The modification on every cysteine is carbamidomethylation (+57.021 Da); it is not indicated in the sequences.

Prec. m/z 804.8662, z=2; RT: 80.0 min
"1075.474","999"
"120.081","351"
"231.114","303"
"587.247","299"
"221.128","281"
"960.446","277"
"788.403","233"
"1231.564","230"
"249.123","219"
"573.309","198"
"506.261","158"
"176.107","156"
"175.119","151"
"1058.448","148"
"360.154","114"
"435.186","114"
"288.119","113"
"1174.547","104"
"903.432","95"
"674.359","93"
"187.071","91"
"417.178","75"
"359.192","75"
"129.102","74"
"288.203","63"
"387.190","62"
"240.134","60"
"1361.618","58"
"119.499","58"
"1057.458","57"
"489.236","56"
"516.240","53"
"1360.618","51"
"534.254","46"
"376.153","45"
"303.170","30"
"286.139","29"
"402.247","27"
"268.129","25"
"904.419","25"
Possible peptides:
  FTEGVN(+0.98)GDNTGNNLR (confident)
Calculated mass: 1607.7176 Da
Precursor error: +0.2 ppm
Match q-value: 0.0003
Measured neutral mass: 1607.718 Da
Peak annotations:
"1075.474","999" y10+
"120.081","351" imm F
"231.114","303" b2-H2O+
"587.247","299" ?
"221.128","281" a2+
"960.446","277" y9+
"788.403","233" y7+
"1231.564","230" y12+
"249.123","219" b2+
"573.309","198" y5+
"506.261","158" a5+
"176.107","156" ?
"175.119","151" y1+
"1058.448","148" y10-NH3+
"360.154","114" b3-H2O+
"435.186","114" b4+
"288.119","113" int TEG
"1174.547","104" y11+
"903.432","95" y8+
"674.359","93" y6+
"187.071","91" int EG
"417.178","75" b4-H2O+
"359.192","75" ?
"129.102","74" ?
"288.203","63" y2+
"387.190","62" ?
"240.134","60" ?
"1361.618","58" y13+ M+1
"119.499","58" ?
"1057.458","57" y10-H2O+
"489.236","56" ?
"516.240","53" b5-H2O+
"1360.618","51" y13+
"534.254","46" b5+
"376.153","45" ?
"303.170","30" ?
"286.139","29" int EGV
"402.247","27" y3+
"268.129","25" int EGV-H2O
"904.419","25" ?

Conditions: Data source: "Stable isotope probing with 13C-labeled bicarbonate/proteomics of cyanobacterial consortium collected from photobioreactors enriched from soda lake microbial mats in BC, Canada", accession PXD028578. Sample conditions: organism: cyanobacterial consortium (Candidatus Phormidium alkaliphilum with heterotrophic bacteria); material: cell pellet; treatment: 13C-bicarbonate (2% 13C); setting: stirred photobioreactor, 16:8 h light:dark. The sample was digested using trypsin. Data were collected with HCD fragmentation on Q Exactive.